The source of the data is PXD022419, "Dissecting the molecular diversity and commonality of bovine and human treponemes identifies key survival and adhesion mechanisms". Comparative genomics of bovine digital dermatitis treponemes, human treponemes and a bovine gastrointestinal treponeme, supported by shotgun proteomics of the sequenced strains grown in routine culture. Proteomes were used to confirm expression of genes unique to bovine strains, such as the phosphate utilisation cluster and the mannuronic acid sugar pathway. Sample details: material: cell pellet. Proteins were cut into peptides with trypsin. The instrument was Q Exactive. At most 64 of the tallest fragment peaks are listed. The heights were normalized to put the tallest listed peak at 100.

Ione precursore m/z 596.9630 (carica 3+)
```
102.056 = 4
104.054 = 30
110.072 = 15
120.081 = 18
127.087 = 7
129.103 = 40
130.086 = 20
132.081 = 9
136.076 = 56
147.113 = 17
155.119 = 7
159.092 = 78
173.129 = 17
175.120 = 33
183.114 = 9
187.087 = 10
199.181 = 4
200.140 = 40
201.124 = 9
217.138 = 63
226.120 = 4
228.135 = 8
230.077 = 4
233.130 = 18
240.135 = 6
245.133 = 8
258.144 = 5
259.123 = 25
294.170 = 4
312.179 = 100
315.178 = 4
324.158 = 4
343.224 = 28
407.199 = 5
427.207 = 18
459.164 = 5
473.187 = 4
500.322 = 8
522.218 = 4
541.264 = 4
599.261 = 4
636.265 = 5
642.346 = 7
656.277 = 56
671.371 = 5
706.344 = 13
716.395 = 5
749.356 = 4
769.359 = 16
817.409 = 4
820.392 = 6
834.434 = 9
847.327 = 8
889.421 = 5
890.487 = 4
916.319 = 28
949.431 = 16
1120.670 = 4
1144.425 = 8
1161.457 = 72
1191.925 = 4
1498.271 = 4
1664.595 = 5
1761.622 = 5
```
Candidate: KVTDNLYWIGGN[+0.9840]DHR, high, 98%
Mods: deamidation on N12 | Elemental formula: C79H117N23O25 | Monoisotopic mass: 1787.8591 Da | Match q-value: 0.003 | Source protein: FprA family A-type flavoprotein (FUT82_13570, A0A0B7GWN0) | Stretches of unproven order: K1-L6, G11-N12
Marked peaks: imm H 110.072 | imm Y 136.076 | imm W 159.092 | y1 175.120 | IGG internal 228.135 | GGN[+0.9840] internal 230.077 | y2-H2O 294.170 | y2 312.179 | y3 427.207 | b5-NH3 541.264 | y5 599.261 | y6 656.277 | b6 671.371 | y7 769.359 | b7-NH3 817.409 | b7 834.434